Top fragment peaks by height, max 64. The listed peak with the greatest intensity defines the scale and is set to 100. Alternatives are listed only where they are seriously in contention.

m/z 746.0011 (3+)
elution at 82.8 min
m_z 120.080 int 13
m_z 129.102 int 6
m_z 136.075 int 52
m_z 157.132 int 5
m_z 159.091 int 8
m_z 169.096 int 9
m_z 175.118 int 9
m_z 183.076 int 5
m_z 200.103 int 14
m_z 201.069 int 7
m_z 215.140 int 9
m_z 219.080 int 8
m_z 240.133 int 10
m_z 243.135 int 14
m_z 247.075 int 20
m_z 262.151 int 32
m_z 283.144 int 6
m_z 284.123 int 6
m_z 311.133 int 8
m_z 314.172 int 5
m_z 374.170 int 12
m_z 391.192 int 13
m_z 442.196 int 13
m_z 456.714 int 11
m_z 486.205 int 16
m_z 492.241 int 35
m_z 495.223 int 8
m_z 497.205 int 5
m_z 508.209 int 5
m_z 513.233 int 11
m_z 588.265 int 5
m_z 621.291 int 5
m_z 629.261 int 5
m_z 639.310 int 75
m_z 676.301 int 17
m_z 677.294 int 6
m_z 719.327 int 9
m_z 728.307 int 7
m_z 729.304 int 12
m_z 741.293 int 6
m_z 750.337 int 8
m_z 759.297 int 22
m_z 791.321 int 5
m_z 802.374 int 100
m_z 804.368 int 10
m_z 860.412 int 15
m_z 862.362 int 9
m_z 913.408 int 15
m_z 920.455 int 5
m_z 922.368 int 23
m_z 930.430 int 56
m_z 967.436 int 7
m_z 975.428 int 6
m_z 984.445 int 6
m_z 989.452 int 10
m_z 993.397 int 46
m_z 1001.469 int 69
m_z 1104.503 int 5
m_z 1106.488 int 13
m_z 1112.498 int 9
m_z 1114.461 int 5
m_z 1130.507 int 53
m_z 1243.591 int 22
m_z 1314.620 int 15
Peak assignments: 120.080 (immonium F); 136.075 (immonium Y); 169.096 (internal PA); 175.118 (y1); 200.103 (internal AQ); 215.140 (internal LE-28); 219.080 (a2); 240.133 (internal PAA); 243.135 (internal LE); 247.075 (b2); 262.151 (y2); 284.123 (internal DPA); 314.172 (internal ALE); 374.170 (y3-17); 391.192 (y3); 442.196 (internal PAASD); 456.714 (y7-18^2); 486.205 (b5); 492.241 (y4); 513.233 (internal PAASDA); 639.310 (y5); 741.293 (b8-18); 759.297 (b8); 802.374 (y6); 913.408 (y7-17); 922.368 (b9); 930.430 (y7); 984.445 (y8-17); 993.397 (b10); 1001.469 (y8); 1106.488 (b11); 1112.498 (y9-18); 1130.507 (y9); 1243.591 (y10); 1314.620 (y11)
Hits:
1. MDPAASDAYALEAQYFTESR (prob. 0.99)
Intensity explained: 80%
Order not shown by the fragments: M1-D2, P3-A5, S6-A8

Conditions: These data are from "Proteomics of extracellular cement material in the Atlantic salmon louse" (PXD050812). Taxon: Lepeophtheirus salmonis. The study characterises major vault protein paralogues in the salmon louse and their expression across tissues. A single gel band at about 100 kDa from cement of adult female lice was analysed by proteomics to identify the protein. Cement dissected from adult female lice, SDS-PAGE with colloidal Coomassie, 100 kDa band excised, in-gel reduction, alkylation and trypsin digestion; nanoLC C18 Orbitrap Eclipse with FAIMS, DDA. Conditions of this sample: material: cement (egg string material); time: adult female; extract: SDS-PAGE gel band at 100 kDa. Enzyme: trypsin. Setup: Orbitrap Eclipse, HCD.